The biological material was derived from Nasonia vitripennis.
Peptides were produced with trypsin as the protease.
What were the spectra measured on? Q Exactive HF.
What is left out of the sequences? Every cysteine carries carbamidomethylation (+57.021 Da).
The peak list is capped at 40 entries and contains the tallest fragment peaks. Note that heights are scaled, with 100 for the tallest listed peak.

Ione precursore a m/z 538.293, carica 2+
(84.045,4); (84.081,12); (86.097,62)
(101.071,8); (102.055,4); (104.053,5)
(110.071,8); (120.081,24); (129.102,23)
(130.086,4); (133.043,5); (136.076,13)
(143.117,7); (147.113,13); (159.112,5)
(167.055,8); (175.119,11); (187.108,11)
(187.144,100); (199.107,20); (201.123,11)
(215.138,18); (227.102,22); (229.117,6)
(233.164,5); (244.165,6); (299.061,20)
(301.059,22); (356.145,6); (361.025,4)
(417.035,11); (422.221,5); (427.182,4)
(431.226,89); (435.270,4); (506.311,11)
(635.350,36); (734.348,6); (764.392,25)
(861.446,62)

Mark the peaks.
84.045  E-H2O immonium
86.097  L/I immonium
102.055  E immonium
120.081  F immonium
175.119  y1
187.144  a2
199.107  PE-CO internal
215.138  b2
227.102  PE internal
356.145  PEE internal
422.221  y7-H2O²⁺
427.182  PEEA internal
431.226  y7²⁺
435.270  y3
506.311  y4
635.350  y5
764.392  y6
861.446  y7

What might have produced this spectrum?
TIPEEAFLR
Estimated confidence: secure

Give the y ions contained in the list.
y1, y3, y4, y5, y6 and y7.